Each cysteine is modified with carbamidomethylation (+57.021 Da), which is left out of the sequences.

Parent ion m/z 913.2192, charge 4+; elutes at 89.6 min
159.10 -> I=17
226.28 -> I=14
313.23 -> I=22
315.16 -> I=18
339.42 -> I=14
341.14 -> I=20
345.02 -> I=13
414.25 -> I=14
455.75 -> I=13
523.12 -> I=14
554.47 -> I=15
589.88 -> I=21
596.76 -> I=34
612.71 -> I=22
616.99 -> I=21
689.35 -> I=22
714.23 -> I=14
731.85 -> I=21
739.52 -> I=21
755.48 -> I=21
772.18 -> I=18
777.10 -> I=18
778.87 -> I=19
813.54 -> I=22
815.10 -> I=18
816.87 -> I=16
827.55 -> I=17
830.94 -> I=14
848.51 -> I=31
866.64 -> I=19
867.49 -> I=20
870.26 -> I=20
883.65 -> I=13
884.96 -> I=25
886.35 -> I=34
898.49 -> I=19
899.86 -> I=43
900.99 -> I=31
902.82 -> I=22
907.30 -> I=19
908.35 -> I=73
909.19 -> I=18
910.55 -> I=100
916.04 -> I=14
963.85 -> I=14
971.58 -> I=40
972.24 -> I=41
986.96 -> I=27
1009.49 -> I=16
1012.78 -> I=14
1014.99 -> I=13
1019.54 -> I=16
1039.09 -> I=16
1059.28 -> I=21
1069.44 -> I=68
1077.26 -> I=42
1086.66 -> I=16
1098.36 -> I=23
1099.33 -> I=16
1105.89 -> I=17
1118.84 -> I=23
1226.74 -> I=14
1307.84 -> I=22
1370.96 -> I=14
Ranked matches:
1. AGPAPEGGRPVAVFLHAWGAPNPQAYGAWIDHLAR (confidence 90%)
Modified residues: none
Precursor error: -0.4 ppm
Intensity explained: 23%
Bonds covered: 7 of 34
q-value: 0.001
Measured neutral mass: 3648.848 Da
Assigned peaks:
y7 910.55
b22²⁺ 1077.26
b20²⁺ 971.58
y31³⁺ 1118.84
y3-H2O 341.14
b16²⁺ 778.87
b18-H2O²⁺ 898.49
Imm-W 159.10
b6 523.12
b3 226.28
b28²⁺ 1370.96
y7²⁺ 455.75

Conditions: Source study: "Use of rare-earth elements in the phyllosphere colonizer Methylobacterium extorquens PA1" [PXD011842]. The biological source of the sample is Methylorubrum extorquens PA1. Recorded for this sample: strain: PA1; material: bacterial cells; setting: in planta (Arabidopsis thaliana phyllosphere). The enzyme used for digestion was trypsin. The spectra come from Orbitrap Fusion, and fragmentation was by HCD. The fragment scans are low resolution (about ±0.5 m/z).